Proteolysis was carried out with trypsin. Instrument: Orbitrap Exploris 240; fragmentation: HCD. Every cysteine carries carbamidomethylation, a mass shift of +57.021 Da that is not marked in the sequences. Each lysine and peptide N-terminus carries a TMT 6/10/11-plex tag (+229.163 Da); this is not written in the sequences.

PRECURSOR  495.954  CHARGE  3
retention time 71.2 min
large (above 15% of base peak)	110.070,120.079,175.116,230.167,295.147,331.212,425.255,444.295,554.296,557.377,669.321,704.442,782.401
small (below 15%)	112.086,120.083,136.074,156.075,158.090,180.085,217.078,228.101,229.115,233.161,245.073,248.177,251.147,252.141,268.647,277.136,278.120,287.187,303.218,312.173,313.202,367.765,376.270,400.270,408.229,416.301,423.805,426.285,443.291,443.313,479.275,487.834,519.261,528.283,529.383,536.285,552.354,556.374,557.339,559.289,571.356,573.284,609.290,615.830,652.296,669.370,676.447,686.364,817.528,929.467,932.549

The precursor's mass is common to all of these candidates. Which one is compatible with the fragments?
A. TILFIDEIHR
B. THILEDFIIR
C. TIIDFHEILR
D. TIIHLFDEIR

A.

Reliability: 99%
What each peak is: 110.070 (immonium H), 112.086 (immonium R-NH3), 120.079 (immonium F), 158.090 (y1-NH3), 175.116 (y1), 217.078 (int. DE-CO), 229.115 (int. ID), 230.167 (cleaved tag), 245.073 (int. DE), 251.147 (int. IH), 268.647 (y4-H2O^2), 295.147 (y2-NH3), 303.218 (a1), 312.173 (y2), 331.212 (b1), 408.229 (y3-NH3), 416.301 (a2), 425.255 (y3), 426.285 (b2-H2O), 444.295 (b2), 529.383 (a3), 536.285 (y4-H2O), 554.296 (y4), 557.377 (b3), 652.296 (y5-NH3), 669.321 (y5), 676.447 (a4), 704.442 (b4), 782.401 (y6), 817.528 (b5), 929.467 (y7), 932.549 (b6)